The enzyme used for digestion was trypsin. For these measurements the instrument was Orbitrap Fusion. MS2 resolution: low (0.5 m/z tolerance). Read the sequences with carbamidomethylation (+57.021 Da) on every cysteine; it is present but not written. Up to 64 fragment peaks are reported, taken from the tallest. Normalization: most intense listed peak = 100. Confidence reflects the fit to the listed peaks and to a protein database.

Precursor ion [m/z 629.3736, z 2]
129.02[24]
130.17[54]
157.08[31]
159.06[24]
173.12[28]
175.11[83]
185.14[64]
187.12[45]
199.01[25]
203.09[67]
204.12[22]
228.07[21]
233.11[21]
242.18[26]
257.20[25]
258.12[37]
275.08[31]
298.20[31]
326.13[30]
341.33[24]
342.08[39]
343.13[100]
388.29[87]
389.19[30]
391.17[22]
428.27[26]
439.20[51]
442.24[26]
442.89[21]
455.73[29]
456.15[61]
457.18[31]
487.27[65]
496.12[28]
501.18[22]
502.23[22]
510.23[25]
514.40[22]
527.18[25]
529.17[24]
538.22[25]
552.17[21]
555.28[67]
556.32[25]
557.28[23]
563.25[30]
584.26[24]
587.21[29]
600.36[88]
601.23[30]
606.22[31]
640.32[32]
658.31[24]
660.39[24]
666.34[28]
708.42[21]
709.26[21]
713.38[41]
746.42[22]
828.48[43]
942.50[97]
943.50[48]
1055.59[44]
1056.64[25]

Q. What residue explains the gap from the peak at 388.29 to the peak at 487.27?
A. A gap of 98.98 fits valine (V), residue mass 99.07.

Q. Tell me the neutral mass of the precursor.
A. It comes to 1256.733 Da, via (m/z − 1.00728) × 2.

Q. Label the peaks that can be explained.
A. {"129.02": "y1-H2O", "175.11": "a2", "185.14": "b2-H2O", "203.09": "b2", "257.20": "y2-H2O", "275.08": "y2", "298.20": "b3-H2O", "388.29": "y3", "389.19": "y3 M+1", "487.27": "y4", "527.18": "b5-H2O", "600.36": "y5", "601.23": "y5 M+1", "640.32": "b6-H2O", "658.31": "b6", "713.38": "y6", "828.48": "y7", "942.50": "y8", "943.50": "y8 M+1", "1055.59": "y9", "1056.64": "y9 M+1"}

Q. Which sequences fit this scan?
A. TTINDLLVLQK
Posterior probability: 99%
Competing matches: -

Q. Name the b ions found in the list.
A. b2 and b6.